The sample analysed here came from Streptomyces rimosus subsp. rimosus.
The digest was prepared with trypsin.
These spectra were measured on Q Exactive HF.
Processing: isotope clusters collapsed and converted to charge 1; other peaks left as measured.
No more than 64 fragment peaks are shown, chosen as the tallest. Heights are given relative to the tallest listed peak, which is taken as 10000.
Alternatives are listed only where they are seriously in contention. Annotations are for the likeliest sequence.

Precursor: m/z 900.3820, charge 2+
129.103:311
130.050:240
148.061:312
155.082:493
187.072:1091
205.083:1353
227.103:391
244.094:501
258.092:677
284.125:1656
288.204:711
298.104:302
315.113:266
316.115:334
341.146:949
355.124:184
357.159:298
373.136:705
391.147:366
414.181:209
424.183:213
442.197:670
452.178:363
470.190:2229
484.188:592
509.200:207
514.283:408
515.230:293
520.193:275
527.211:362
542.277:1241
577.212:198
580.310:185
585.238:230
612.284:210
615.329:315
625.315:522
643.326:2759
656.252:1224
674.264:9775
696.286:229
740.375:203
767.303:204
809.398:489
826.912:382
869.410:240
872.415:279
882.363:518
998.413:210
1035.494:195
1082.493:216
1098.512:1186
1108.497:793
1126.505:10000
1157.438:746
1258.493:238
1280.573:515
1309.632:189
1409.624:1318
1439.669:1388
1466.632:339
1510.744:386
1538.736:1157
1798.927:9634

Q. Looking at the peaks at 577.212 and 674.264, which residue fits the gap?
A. The residue mass of proline (P) is 97.053, which matches the gap of 97.052.

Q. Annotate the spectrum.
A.
148.061,y1
205.083,y2
391.147,y4
520.193,y5
577.212,y6
674.264,y7
1157.438,y11
1258.493,y12
542.277,b5
643.326,b6
740.375,b7
1126.505,b10
612.284,b11²⁺
1280.573,b12
1409.624,b13
1466.632,b14
130.050,y1-H2O
187.072,y2-H2O
316.115,y3-H2O
373.136,y4-H2O
656.252,y7-H2O
625.315,b6-H2O
442.197,b8-NH3²⁺
1108.497,b10-H2O
514.283,a5
615.329,a6
1098.512,a10
155.082,internal GP
227.103,internal PE
244.094,internal GEG
258.092,internal PC(+57.02)
284.125,internal EPG
315.113,internal GPC(+57.02)
341.146,internal PGEG
357.159,internal PC(+57.02)V
414.181,internal GPC(+57.02)V
470.190,internal PGEGE
484.188,internal PC(+57.02)PE
527.211,internal PGEGEG

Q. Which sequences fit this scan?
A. {"KGPC(+57.02)VTPC(+57.02)PEPGEGEGE": "very high, 99%"}

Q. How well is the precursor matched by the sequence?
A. The calculated m/z comes out at 900.3824, for an error of -0.4 ppm.